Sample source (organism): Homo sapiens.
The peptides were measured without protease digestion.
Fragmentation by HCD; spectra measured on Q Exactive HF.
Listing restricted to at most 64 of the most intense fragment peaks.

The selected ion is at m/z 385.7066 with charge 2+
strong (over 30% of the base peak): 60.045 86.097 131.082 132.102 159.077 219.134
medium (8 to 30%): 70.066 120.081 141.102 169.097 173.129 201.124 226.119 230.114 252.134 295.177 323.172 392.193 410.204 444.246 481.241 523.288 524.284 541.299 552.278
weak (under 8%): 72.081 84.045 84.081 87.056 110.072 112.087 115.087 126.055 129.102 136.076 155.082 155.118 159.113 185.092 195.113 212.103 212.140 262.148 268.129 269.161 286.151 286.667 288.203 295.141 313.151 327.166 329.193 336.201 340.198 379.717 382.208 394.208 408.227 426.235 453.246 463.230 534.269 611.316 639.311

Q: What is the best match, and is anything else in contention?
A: {"SAAPPGASL": "very strong, 99%"}

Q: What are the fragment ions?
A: 60.045 a1; 70.066 P immonium; 86.097 L/I immonium; 131.082 a2; 132.102 y1; 141.102 int(AP-CO); 155.082 int(PG); 159.077 b2; 169.097 int(AP); 195.113 int(PP); 201.124 y2-H2O; 212.103 b3-H2O; 219.134 y2; 226.119 int(PGA); 230.114 b3; 252.134 int(PPG); 313.151 int(PGAS); 323.172 int(APPG); 327.166 b4; 410.204 int(PPGAS); 426.235 y5-H2O; 444.246 y5; 453.246 a6; 463.230 b6-H2O; 481.241 b6; 523.288 y6-H2O; 524.284 a7; 534.269 b7-H2O; 541.299 y6; 552.278 b7; 611.316 a8; 639.311 b8

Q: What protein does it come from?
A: Androgen receptor (AR, P10275), residues 46 to 54.

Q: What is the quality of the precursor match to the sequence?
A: Expected m/z 385.7058; deviation +2.1 ppm.

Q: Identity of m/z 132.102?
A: Ion: y1. m/z: 132.102. Corresponds to the last residue (L), charge 1+.